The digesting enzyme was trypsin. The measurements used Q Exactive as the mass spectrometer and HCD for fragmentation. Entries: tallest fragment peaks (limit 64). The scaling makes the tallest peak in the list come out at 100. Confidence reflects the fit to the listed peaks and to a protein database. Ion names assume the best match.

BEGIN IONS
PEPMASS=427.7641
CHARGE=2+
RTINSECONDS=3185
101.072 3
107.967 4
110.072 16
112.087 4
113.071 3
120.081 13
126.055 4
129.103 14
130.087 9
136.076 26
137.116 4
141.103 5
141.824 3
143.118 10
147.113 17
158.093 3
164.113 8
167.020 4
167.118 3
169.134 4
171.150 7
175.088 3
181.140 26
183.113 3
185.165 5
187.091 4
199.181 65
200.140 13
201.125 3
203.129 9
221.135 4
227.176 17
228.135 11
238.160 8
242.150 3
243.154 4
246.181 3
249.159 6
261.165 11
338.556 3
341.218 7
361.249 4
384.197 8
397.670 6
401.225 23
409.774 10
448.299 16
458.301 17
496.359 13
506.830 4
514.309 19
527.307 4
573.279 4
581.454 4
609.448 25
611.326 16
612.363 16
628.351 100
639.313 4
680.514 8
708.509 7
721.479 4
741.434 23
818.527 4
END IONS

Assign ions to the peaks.
136.076 Imm-Y, 164.113 y1-17, 181.140 y1, 199.181 a2, 200.140 int(LN-28), 221.135 y2-17, 227.176 b2, 228.135 int(LN), 238.160 y2, 341.218 b3, 384.197 y3-17, 401.225 y3, 514.309 y4, 611.326 y5-17, 628.351 y5, 741.434 y6

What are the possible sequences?
* LLNIYGR[+6.0201] (confidence 99%)